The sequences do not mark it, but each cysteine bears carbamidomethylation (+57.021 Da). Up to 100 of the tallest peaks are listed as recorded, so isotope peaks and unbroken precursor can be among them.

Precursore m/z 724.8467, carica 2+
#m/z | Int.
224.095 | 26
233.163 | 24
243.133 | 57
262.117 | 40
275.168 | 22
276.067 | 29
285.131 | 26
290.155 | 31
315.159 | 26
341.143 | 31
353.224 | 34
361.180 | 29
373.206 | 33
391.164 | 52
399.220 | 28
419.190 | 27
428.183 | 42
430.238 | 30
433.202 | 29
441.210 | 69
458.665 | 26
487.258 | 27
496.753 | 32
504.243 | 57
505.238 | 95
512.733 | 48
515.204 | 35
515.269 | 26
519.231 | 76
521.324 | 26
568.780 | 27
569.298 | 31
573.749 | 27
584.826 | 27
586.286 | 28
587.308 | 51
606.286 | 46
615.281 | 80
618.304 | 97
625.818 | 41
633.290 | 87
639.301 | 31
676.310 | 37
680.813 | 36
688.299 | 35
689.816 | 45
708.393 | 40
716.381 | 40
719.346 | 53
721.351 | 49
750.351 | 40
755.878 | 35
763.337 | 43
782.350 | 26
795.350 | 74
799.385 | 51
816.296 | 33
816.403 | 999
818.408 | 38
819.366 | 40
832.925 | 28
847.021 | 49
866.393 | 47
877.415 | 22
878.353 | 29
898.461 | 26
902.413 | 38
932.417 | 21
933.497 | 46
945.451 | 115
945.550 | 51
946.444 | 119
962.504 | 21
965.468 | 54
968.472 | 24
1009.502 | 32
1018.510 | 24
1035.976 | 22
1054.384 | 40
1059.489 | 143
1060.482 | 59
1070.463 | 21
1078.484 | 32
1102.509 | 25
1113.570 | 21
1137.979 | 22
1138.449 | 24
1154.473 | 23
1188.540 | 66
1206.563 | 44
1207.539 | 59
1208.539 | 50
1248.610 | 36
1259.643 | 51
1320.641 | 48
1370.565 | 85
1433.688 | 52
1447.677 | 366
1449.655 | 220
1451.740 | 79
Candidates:
1. ELFNEPTVSCPR (prob. 0.99)
Error: +1.6 ppm | Matched intensity: 35% | Bonds covered: 7 of 11 | From protein: Phospholipase B1, membrane-associated (Plb1, Q3TTY0) | Neutral mass: 1447.679 Da
Peak labels: 243.133 b2; 341.143 NEP internal; 391.164 FNE internal; 504.243 b4; 519.231 y4; 615.281 b5-H2O; 618.304 y5; 633.290 b5; 719.346 y6; 799.385 y7-NH3; 816.403 y7; 945.451 y8; 1059.489 y9; 1188.540 y10-H2O; 1206.563 y10

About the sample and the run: This one is from Mus musculus. Recorded for this sample: material: sperm from caudal epididymis; time: 8 weeks old; multiplexed genotypes: Tmem232 knockout and wild type. For digestion, trypsin was used. The mass spectrometer used for acquisition was timsTOF Pro. The software merged each recognised isotope cluster into one peak at charge 1.